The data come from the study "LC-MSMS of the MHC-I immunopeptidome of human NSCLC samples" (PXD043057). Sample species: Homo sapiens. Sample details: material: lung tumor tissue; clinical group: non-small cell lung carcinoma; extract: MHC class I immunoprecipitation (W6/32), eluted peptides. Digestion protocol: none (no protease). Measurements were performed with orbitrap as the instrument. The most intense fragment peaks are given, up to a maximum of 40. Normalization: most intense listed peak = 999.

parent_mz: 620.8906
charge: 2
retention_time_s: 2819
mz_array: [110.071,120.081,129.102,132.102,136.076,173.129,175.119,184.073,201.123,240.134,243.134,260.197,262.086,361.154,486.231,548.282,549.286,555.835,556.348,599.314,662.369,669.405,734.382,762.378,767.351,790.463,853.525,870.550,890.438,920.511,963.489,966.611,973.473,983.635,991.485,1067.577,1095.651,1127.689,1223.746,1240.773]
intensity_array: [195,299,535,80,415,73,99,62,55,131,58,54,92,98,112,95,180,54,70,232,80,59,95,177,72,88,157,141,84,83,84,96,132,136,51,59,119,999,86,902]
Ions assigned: 132.102 y1 +L, 870.550 y7, 983.635 y8 +I, 669.405 y5-NH3, 853.525 y7-NH3, 966.611 y8-NH3, 1095.651 y9-NH3, 240.134 b2-H2O, 1240.773 precursor
Top hit: KEIAILRERL - highly likely
Chemical formula: C55H101N17O15 | Precursor mass error: +0.3 ppm | Explained intensity: 27% | Cleavages seen: 3 of 9 | From protein: Cell cycle progression protein 1 (CCPG1, Q9ULG6) | Protein positions: 422-431 | Order not shown by the fragments: K1-E2, A4-R9